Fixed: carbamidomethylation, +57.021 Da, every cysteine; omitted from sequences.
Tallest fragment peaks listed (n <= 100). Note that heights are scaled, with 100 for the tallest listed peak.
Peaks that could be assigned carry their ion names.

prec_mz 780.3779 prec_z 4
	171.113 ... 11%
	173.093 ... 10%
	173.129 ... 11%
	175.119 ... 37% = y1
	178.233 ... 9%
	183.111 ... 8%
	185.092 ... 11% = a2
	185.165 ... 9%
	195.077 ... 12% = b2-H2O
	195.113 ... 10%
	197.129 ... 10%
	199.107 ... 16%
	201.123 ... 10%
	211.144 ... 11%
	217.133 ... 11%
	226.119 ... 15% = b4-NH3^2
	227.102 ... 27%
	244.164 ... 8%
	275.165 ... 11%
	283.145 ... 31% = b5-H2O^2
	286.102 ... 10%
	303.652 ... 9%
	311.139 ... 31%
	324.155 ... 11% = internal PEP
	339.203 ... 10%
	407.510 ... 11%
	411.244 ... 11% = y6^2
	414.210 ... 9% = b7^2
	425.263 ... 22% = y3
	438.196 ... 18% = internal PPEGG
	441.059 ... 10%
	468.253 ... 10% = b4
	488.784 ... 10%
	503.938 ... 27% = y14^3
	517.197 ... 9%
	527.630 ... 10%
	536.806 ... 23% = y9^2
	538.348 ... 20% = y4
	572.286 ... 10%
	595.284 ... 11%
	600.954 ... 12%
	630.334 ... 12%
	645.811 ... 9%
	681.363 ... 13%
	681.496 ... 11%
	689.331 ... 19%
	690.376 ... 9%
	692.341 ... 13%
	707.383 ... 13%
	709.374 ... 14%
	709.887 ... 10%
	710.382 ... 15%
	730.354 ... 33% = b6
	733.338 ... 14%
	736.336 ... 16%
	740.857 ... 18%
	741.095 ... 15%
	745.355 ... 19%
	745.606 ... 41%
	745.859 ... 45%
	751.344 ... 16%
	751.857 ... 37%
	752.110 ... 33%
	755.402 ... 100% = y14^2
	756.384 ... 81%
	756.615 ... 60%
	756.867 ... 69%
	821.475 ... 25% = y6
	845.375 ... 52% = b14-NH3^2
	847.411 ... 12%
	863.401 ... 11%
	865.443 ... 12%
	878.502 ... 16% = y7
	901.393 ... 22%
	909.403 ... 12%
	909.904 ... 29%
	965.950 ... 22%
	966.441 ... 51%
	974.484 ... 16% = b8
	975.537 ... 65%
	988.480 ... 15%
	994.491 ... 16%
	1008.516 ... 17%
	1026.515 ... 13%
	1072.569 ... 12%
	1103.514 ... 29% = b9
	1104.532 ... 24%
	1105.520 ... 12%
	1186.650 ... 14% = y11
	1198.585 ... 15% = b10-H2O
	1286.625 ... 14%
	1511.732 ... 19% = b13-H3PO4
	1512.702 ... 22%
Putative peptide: DPVRDFPFELS[Phospho]PEPPEGGPPGPWILHR
Estimated confidence: 99%
Mods: phosphorylation on S11; Mass error: +2.4 ppm; Matched intensity: 31%; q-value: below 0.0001; Protein: N-terminal kinase-like protein (Scyl1, Q9EQC5); Position in protein: 7-33; Organism: Mus musculus

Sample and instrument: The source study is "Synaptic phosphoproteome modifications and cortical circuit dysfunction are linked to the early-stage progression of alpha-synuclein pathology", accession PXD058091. Material from Mus musculus was analysed. Recorded for this sample: strain: C57; material: sensorimotor cortex homogenate; treatment: alpha-synuclein preformed fibrils; time: 3 months post-injection; extract: phosphopeptide enrichment (PolyMAC). The proteins underwent trypsin digestion. Instrument: Orbitrap Fusion Lumos (fragmentation by HCD).